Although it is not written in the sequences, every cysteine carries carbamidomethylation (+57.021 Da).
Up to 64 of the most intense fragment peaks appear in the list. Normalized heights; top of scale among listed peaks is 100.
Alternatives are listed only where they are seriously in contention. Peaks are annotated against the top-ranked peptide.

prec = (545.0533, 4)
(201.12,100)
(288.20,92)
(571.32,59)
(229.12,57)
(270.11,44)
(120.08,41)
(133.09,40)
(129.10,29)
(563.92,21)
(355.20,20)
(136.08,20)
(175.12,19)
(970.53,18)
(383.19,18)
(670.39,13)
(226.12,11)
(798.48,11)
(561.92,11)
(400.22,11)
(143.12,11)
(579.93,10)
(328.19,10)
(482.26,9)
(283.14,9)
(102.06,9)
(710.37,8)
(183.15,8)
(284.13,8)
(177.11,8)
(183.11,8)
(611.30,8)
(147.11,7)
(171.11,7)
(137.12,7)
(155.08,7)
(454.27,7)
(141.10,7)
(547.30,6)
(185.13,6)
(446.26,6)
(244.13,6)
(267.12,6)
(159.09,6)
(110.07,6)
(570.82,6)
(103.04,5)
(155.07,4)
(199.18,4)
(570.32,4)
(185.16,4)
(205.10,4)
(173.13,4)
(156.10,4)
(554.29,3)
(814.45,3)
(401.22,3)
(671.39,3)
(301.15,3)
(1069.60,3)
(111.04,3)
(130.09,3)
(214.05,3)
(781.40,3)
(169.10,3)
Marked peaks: y(1) +R (175.12); y(2) +I (288.20); y(5) +PAD (571.32); y(6) +V (670.39); y(7) +K (798.48); y(9) +GD (970.53); y(10) +V (1069.60); y(11)++ +A (570.82); b(2) +DI (229.12); b(3) +V (328.19); b(5) +PG (482.26); b(7) +DI (710.37); y(5)-NH3 (554.29); a(2) (201.12); a(5) (454.27); internal PA-CO (141.10); internal VA-CO (143.12); internal PG (155.08); internal PA (169.10); internal VA (171.11); internal DK (244.13); internal PGD (270.11); internal PAD (284.13); internal GDK (301.15); internal PGDI (383.19); internal PGDIVE (611.30); E immonium (102.06)
Plausible peptides:
- DIVPGDIVEVAVGDKVPADIR, probability 0.50
- DIVPGDIVEVAVGDKVPADLR, probability 0.50
Leucine and isoleucine cannot be told apart here.

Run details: The analysed material came from Homo sapiens. Sample conditions: material: breast tumour tissue (FFPE) spiked with super-SILAC mix. Proteolytic enzyme: trypsin. Fragmentation = HCD.